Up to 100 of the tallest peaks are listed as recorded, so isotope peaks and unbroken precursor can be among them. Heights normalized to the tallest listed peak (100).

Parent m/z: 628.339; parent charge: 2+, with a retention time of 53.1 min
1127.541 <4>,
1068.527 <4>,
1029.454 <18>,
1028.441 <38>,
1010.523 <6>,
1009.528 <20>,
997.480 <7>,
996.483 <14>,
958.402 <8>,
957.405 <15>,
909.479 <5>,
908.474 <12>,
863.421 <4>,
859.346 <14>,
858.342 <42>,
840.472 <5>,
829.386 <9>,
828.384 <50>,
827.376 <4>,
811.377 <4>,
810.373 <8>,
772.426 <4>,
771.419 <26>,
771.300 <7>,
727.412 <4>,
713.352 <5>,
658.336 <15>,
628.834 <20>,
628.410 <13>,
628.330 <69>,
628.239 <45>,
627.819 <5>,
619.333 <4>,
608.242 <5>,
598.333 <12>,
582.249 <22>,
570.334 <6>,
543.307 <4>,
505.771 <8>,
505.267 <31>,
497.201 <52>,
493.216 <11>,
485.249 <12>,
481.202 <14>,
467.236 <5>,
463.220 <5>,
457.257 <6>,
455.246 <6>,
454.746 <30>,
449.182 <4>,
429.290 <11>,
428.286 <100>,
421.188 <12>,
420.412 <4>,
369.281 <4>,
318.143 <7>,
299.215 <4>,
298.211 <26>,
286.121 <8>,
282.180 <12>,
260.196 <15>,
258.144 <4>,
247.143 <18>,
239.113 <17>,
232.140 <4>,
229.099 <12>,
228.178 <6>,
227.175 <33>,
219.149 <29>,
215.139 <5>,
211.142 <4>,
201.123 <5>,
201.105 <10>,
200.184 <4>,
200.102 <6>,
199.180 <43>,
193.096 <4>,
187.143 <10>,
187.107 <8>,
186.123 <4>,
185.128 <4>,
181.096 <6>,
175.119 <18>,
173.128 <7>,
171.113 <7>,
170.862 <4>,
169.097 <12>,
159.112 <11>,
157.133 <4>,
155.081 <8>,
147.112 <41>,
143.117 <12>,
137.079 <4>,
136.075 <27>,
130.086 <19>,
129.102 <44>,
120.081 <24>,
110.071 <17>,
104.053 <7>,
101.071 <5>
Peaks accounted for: 110.071 = immonium H | 120.081 = immonium F | 129.102 = y(1)-H2O | 130.086 = y(1)-NH3 | 147.112 = y(1) | 157.133 = internal AI-CO | 169.097 = internal PA | 173.128 = internal VT-CO | 185.128 = internal AI | 201.123 = internal VT | 219.149 = a(2) | 239.113 = internal TH | 247.143 = b(2) | 260.196 = y(2) | 282.180 = internal PAI | 428.286 = y(4) | 429.290 = y(4) isotope | 454.746 = y(8)++ | 455.246 = y(8)++ isotope | 457.257 = a(4) | 463.220 = b(8)++ | 467.236 = b(4)-H2O | 481.202 = internal HIDD | 485.249 = b(4) | 505.267 = y(9)++ | 505.771 = y(9)++ isotope | 543.307 = y(5) | 570.334 = a(5) | 598.333 = b(5) | 619.333 = parent-H2O++ | 658.336 = y(6) | 713.352 = b(6) | 771.419 = y(7) | 772.426 = y(7) isotope | 810.373 = b(7)-H2O | 811.377 = b(7)-H2O isotope | 828.384 = b(7) | 829.386 = b(7) isotope | 908.474 = y(8) | 909.479 = y(8) isotope | 996.483 = b(9) | 997.480 = b(9) isotope | 1009.528 = y(9) | 1010.523 = y(9) isotope
Candidate: FVTHIDDPAIK
Confidence: near certain, 99%
Formula: C58H90N14O17; Explained intensity: 49%; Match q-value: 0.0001; Protein match: Methyltransferase type 11 domain-containing protein (AXG93_1502s1280, A0A176WD37); Location: 108-118; Measured neutral mass: 1254.663 Da

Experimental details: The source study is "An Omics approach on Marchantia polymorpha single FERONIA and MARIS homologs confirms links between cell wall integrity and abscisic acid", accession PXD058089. The sample was taken from Marchantia polymorpha. Sample conditions: run type: fraction series; material: thallus with rhizoids; pooled conditions: Tak-1, Tak-2, Mpfer-1, Mpmri-1; extract: strong cation exchange fractionation; fraction: SCX fraction 7. Protease: trypsin. Recorded with HCD fragmentation (instrument: Q Exactive Plus).